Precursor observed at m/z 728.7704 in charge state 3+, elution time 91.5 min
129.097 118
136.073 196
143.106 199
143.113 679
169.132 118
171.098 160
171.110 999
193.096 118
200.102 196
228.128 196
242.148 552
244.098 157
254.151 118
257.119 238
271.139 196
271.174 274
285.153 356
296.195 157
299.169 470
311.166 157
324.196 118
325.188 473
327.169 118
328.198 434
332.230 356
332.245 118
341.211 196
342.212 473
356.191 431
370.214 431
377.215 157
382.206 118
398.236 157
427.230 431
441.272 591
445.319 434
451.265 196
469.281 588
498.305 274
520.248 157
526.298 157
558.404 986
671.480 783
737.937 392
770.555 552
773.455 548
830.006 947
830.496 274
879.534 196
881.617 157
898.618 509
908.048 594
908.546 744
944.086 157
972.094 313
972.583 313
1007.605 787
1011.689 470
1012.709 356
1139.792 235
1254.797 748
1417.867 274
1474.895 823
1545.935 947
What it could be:
1) AVAGAGVLAGYDQLQVILLGKK - firm, 99%
Modifications: none | Chemical formula: C100H170N26O28 | Precursor error: +9.9 ppm | Explained intensity: 64% | Order not shown by the fragments: A1-V2, D12-Q13, G20-K22
Marked peaks: 332.230 is y3, 445.319 is y4, 558.404 is y5, 671.480 is y6, 770.555 is y7, 898.618 is y8, 1011.689 is y9, 1254.797 is y11, 1417.867 is y12, 1474.895 is y13, 737.937 is y13++, 1545.935 is y14, 773.455 is y14++, 830.006 is y15++, 879.534 is y16++, 908.048 is y17++, 972.094 is y19++, 1007.605 is y20++, 171.110 is b2, 242.148 is b3, 299.169 is b4, 370.214 is b5, 427.230 is b6, 526.298 is b7, 498.305 is a7, 469.281 is QLQV internal, 136.073 is Imm-Y, 908.546 is y17++ isotope

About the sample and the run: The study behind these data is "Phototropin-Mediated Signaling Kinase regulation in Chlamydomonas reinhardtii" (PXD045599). The biological source of the sample is Chlamydomonas reinhardtii. Cell lysis, methanol-chloroform precipitation, trypsin digestion, C18 cleanup, Fe-IMAC phosphopeptide enrichment, nanoUPLC C18 separation, TripleTOF 5600, label-free. Proteins were digested with trypsin. The mass spectrometer used for acquisition was TripleTOF 5600.